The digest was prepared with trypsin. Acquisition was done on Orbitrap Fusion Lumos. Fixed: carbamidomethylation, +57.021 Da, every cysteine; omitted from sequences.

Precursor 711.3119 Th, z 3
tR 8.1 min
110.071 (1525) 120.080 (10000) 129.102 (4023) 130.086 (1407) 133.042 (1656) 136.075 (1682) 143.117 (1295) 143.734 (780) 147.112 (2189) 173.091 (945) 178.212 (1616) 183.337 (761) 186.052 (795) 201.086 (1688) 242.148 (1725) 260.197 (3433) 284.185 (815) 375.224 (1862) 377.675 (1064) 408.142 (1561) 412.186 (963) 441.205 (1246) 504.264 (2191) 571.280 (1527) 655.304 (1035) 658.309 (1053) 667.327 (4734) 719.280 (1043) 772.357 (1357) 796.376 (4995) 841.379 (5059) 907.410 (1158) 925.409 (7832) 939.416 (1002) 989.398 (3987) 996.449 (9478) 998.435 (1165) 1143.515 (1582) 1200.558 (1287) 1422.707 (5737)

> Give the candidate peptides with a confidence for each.
KQQADSNCGFAEEYEDLK
Assignment confidence: 0.99

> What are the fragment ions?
{"120.080": "b2-H2O^2+", "129.102": "y1-H2O", "130.086": "y1-NH3", "133.042": "immonium C(cam)", "136.075": "immonium Y", "147.112": "y1", "173.091": "int(AE-CO)", "201.086": "int(AE)", "260.197": "y2", "375.224": "y3", "377.675": "b7-H2O^2+", "504.264": "y4", "571.280": "b5", "658.309": "b6", "667.327": "y5", "772.357": "b7", "796.376": "y6", "907.410": "y7-H2O", "925.409": "y7", "989.398": "b9", "996.449": "y8", "1143.515": "y9"}

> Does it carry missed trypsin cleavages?
1; cleavage was missed after K1.